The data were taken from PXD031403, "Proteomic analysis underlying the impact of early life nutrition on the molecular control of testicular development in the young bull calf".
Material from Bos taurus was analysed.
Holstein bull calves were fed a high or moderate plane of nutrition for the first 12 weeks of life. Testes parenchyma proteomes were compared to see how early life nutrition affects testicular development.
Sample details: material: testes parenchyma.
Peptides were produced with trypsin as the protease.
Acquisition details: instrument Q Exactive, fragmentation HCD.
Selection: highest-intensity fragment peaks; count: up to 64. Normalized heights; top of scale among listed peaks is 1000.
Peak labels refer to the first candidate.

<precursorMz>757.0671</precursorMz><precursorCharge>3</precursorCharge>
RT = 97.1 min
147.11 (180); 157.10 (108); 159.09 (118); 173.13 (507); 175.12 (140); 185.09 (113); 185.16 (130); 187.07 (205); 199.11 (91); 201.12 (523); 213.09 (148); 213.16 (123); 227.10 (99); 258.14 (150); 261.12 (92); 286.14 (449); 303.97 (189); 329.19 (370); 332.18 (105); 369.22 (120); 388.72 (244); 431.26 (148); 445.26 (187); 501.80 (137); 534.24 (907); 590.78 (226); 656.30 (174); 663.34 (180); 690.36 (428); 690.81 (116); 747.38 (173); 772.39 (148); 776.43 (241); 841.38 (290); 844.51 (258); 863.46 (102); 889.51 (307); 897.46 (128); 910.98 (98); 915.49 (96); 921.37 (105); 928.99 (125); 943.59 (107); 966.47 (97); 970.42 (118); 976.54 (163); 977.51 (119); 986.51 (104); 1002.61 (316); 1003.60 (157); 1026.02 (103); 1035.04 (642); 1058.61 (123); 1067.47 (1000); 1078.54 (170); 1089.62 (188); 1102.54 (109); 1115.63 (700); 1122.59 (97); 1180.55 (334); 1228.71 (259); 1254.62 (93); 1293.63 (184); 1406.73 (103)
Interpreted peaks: 147.11 y(1); 656.30 y(6); 841.38 y(8); 970.42 y(9); 1067.47 y(10); 534.24 y(10)++; 1180.55 y(11); 590.78 y(11)++; 1293.63 y(12); 1406.73 y(13); 772.39 y(14)++; 928.99 y(17)++; 986.51 y(18)++; 1035.04 y(19)++; 690.36 y(19)+++; 1078.54 y(20)++; 201.12 b(2); 863.46 b(8); 976.54 b(9); 1089.62 b(10); 258.14 y(2)-H2O; 977.51 y(18)-H2O++; 1026.02 y(19)-H2O++; 173.13 a(2); 157.10 internal SP-CO; 185.09 internal SP; 185.16 internal VL-CO; 187.07 internal EG; 199.11 internal PE-CO; 213.09 internal PD; 213.16 internal VL; 227.10 internal PE; 663.34 internal PDTVLH
Ranking:
1) ISPDTVLHLILPEGQGGHEEK - 99%
PTMs: none
Chemical formula: C100H161N27O33
Monoisotopic mass: 2268.1750 Da
Backbone bonds with an ion: 13 of 20
Species: Bos taurus
Neutral mass: 2268.179 Da